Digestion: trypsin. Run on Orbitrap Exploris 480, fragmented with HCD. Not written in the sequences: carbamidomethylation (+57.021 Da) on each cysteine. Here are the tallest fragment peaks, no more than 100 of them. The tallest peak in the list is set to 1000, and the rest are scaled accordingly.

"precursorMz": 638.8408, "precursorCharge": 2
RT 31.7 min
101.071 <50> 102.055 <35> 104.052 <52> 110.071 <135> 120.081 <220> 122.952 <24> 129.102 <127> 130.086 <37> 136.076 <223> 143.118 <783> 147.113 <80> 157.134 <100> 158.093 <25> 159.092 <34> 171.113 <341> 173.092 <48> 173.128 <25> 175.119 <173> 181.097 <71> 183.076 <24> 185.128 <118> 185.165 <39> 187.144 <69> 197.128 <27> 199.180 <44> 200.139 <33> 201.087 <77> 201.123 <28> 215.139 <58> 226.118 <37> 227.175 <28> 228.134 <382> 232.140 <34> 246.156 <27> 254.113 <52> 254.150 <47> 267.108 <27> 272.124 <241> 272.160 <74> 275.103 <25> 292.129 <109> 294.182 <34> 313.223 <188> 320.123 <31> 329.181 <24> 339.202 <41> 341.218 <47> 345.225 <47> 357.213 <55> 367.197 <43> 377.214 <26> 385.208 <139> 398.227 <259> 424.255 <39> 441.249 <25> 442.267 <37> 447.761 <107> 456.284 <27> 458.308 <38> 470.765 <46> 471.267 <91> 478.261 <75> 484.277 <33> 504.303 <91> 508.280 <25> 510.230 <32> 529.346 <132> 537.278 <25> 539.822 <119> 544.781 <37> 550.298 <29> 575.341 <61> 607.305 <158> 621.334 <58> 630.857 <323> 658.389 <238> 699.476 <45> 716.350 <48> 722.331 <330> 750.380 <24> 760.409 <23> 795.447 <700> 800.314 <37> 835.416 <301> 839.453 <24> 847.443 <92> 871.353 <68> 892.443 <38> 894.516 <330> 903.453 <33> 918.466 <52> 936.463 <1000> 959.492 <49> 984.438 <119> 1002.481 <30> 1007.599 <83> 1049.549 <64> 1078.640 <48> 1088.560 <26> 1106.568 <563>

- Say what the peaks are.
  y1+ +R: 175.12
y3+ +TT: 377.21
y4+ +T: 478.26
y5+ +E: 607.31
y6+ +D: 722.33
y7+ +L: 835.42
y8+ +T: 936.46
y9+ +I: 1049.55
y10+ +G: 1106.57
b2+ +AV: 171.11
b3+ +G: 228.13
b4+ +I: 341.22
b5+ +T: 442.27
y1-NH3+: 158.09
y10-H2O+: 1088.56
y10-H2O++: 544.78
b5-H2O+: 424.26
a2+: 143.12
a3+: 200.14
a4+: 313.22
int. IT-CO: 187.14
int. IT-H2O: 197.13
int. IT: 215.14
int. GIT-H2O: 254.15
int. GIT: 272.16
immonium E: 102.06

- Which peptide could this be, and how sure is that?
  AVGITLDETTTR
Certainty: 0.99

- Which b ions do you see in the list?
  b2, b3, b4 and b5.

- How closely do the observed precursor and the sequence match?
  From the calculated m/z, 638.8408, an error of 0.0 ppm follows.